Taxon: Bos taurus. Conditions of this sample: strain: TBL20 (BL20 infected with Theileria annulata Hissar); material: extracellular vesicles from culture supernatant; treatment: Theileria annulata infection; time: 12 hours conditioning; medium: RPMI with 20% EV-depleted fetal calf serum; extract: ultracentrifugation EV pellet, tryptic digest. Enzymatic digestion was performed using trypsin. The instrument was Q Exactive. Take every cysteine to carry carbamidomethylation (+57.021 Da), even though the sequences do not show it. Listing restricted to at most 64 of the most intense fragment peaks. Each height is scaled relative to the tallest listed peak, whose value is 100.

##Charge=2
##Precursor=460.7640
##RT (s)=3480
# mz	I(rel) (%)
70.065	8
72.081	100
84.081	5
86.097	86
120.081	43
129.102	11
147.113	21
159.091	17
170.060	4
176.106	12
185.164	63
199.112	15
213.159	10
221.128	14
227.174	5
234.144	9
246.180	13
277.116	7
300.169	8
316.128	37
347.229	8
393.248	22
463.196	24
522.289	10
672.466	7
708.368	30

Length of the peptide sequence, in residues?
7 residues in total.

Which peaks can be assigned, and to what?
{"72.081": "imm. V", "86.097": "imm. L/I", "185.164": "a(2)", "120.081": "imm. F", "316.128": "int. WE", "708.368": "y(5)", "463.196": "int. WEF", "393.248": "y(3)", "147.113": "y(1)", "159.091": "imm. W", "246.180": "y(2)", "129.102": "y(1)-H2O", "213.159": "b(2)", "522.289": "y(4)", "300.169": "int. LW", "277.116": "int. EF", "84.081": "imm. K-NH3"}

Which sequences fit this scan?
VLWEFVK (confident, 99%)